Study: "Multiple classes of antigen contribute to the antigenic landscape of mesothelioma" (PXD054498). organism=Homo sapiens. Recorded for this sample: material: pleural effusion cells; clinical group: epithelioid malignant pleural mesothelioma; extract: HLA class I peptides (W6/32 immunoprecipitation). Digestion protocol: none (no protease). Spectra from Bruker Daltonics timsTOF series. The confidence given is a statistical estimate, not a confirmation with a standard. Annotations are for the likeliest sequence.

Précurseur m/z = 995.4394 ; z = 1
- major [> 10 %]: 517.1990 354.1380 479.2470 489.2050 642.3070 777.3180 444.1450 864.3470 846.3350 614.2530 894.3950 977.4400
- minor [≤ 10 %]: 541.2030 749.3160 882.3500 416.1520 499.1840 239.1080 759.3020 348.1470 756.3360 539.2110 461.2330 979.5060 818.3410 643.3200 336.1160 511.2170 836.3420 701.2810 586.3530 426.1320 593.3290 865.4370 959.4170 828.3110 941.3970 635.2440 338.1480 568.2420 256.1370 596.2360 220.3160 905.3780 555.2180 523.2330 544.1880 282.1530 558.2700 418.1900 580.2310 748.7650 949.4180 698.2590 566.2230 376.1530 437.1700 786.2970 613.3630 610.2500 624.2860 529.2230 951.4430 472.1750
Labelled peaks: internal PYS (348.15), b3 (354.14), internal DYP (376.15), internal HDY (416.15), y4-H2O (461.23), y4 (479.25), a4 (489.21), b4-H2O (499.18), internal YPYS (511.22), b4 (517.20), internal DYPY (539.21), b5-H2O (596.24), b5 (614.25), y5 (642.31), y5 isotope (643.32), a6 (749.32), b6-H2O (759.30), b6 (777.32), a7 (836.34), b7-H2O (846.34), b7 (864.35), y7 (894.40), precursor-H2O (977.44)
Best hit: THDYPYSL
Chance of being right: 99%
Modified residues: none | Formula: C46H62N10O15 | Calculated monoisotopic mass: 994.4396 Da | Matched intensity: 75% | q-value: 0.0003 | Protein's organism: Homo sapiens | Precursor neutral mass: 994.432 Da